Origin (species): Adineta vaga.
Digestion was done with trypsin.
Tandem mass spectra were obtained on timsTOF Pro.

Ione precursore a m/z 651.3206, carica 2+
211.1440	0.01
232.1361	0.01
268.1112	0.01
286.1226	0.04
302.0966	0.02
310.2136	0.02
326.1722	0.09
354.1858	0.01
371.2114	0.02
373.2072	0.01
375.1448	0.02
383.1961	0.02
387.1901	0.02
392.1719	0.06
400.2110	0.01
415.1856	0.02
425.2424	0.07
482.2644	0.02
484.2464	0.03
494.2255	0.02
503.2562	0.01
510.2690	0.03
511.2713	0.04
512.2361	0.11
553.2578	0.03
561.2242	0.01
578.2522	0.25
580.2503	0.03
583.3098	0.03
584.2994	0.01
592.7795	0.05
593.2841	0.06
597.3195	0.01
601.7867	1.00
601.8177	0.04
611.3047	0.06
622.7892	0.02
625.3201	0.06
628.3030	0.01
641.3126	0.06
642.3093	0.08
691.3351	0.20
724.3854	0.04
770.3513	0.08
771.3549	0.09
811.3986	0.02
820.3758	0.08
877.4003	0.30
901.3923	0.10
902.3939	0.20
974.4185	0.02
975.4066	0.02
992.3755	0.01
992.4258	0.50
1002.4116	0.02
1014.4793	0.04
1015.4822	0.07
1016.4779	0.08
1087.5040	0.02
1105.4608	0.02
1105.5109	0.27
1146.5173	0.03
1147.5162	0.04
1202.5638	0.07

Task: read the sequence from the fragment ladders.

Precursor m/z = 651.3206, charge = 2+, neutral mass = 1300.627 Da.

y series, read from the C-terminus, beginning at water plus a proton (19.018):
y 392.1719: +373.1541 = a stretch of undetermined residues
y 578.2522: +186.0803 = W
y 691.3351: +113.0829 = L/I
y 820.3758: +129.0407 = E
y 877.4003: +57.0245 = G
y 992.4258: +115.0255 = D
y 1105.5109: +113.0851 = L/I
y 1202.5638: +97.0529 = P
Difference between MH+ and the last y ion: 99.07 = V

b series, N-terminal end first, starting from the mass of a proton (1.007):
b 310.2136: +309.2063 = a stretch of undetermined residues
b 425.2424: +115.0288 = D
b 482.2644: +57.0220 = G
b 611.3047: +129.0403 = E
b 724.3854: +113.0807 = L/I

Result: VPLDGELW(373.1541 Da), incomplete where a mass is shown. Leu and Ile weigh the same, so both are written L.

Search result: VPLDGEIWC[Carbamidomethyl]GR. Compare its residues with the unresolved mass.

- C[Carbamidomethyl]GR: calculated 373.153, observed 373.1541
Total: 1300.623 Da calculated, 1300.627 Da from the precursor.

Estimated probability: 99%
Peak assignments: 211.14 is int(PL), 302.10 is int(DGE), 310.21 is b3, 326.17 is int(PLD), 375.14 is y3-NH3, 383.20 is int(PLDG), 392.17 is y3, 415.19 is int(LDGE), 425.24 is b4, 482.26 is b5, 512.24 is int(PLDGE), 553.26 is y9++, 561.22 is y4-NH3, 578.25 is y4, 583.31 is a6, 592.78 is y10-H2O++, 593.28 is y10-H2O++ iso1, 601.79 is y10++, 611.30 is b6, 625.32 is int(PLDGEI), 642.31 is precursor-H2O++, 691.34 is y5, 724.39 is b7, 820.38 is y6, 877.40 is y7, 974.42 is y8-H2O, 975.41 is y8-NH3, 992.43 is y8, 1087.50 is y9-H2O, 1105.51 is y9, 1202.56 is y10
Apparently also in the isolation window: GPMIMEMATYR [z=2] - 286.12 is b3, 510.27 is y4, 641.31 is y5, 770.35 is y6, 901.39 is y7, 1014.48 is y8